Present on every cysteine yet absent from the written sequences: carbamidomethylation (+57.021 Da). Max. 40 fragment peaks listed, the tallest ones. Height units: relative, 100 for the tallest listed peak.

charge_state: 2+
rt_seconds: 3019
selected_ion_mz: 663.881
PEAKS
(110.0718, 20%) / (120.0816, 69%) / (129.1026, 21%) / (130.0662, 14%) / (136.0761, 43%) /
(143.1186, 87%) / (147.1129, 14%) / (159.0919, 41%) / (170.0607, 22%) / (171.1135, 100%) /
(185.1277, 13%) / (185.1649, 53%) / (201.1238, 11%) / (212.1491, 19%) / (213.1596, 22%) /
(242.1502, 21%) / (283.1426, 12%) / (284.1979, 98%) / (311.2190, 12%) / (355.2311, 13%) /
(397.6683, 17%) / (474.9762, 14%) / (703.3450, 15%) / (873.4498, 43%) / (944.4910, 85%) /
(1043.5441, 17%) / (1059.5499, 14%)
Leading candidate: AVLVAGLYDNVGK[+8.0142]
Est. probability: 0.99
Runners-up: n/a
Formula: C54[13C]6H99N13[15N]2O18; Calculated mass: 1325.7435 Da; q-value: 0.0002; From protein: ATP-dependent RNA helicase DHX29 (DHX29, Q7Z478); Position in protein: 1218-1230; Observed mass: 1325.747 Da; Order not fixed by the main ion series: A1-V2, G6-L7, Y8-N10, G12-K13
Fragment ions: 136.0761 is immonium Y, 143.1186 is a2, 171.1135 is b2, 185.1649 is int(VL-CO), 212.1491 is y2, 213.1596 is int(VL), 242.1502 is int(AGL), 284.1979 is b3, 311.2190 is y3, 703.3450 is y6, 873.4498 is y8, 944.4910 is y9, 1043.5441 is y10

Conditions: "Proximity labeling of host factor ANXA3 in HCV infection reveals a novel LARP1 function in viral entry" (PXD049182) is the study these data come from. Recorded for this sample: organism: Homo sapiens; hepatitis C virus; strain: Huh7.5; material: cell lysate streptavidin pull-down; extract: biotinylated proteins, streptavidin enrichment, in-gel trypsin digest. Proteolysis: trypsin. Fragmentation: HCD; instrument: Q Exactive.